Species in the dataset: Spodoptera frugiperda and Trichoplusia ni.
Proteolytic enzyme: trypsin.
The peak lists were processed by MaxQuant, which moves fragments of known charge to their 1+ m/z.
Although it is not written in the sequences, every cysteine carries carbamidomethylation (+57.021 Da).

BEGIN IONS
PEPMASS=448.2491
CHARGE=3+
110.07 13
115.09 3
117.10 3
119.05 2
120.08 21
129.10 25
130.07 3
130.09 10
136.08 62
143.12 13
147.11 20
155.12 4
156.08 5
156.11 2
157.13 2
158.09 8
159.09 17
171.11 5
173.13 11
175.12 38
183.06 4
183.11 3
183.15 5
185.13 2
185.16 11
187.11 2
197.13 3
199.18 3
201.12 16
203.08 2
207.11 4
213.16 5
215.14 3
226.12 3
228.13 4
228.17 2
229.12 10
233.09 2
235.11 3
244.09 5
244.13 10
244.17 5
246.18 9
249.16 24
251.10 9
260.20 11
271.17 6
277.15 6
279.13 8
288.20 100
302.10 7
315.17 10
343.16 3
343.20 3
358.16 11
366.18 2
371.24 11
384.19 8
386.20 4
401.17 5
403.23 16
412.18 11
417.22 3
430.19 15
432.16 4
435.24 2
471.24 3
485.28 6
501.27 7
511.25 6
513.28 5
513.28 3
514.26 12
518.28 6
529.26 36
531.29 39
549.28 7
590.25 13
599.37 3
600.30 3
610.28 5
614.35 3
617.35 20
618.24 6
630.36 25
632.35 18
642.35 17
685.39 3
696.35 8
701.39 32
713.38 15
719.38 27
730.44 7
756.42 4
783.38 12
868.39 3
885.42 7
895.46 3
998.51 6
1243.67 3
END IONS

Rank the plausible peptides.
  KDADVLAVQDLR: 99%

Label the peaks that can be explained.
{"y1": 175.12, "y2": 288.20, "y3": 403.23, "y4": 531.29, "y5": 630.36, "y6": 701.39, "b2": 244.13, "b3": 315.17, "b4": 430.19, "b5": 529.26, "b6": 642.35, "b7": 713.38, "y1-NH3": 158.09, "y2-NH3": 271.17, "y3-NH3": 386.20, "y4-H2O": 513.28, "y4-NH3": 514.26, "b2-H2O": 226.12, "b4-H2O": 412.18, "b5-H2O": 511.25, "b7-NH3": 696.35, "a6": 614.35, "a7": 685.39, "int(AV-CO)": 143.12, "int(LA-CO)": 157.13, "int(AV)": 171.11, "int(LA)": 185.13, "int(VL-CO)": 185.16, "int(DL-CO)": 201.12, "int(VL)": 213.16, "int(VQ)": 228.13, "int(DL)": 229.12, "int(QD)": 244.09, "int(DAD)": 302.10, "int(DADV)": 401.17}

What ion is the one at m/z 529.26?
m/z 529.26 = b5; the first 5 residues (KDADV), charge 1+.

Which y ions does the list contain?
y1, y2, y3, y4, y5 and y6.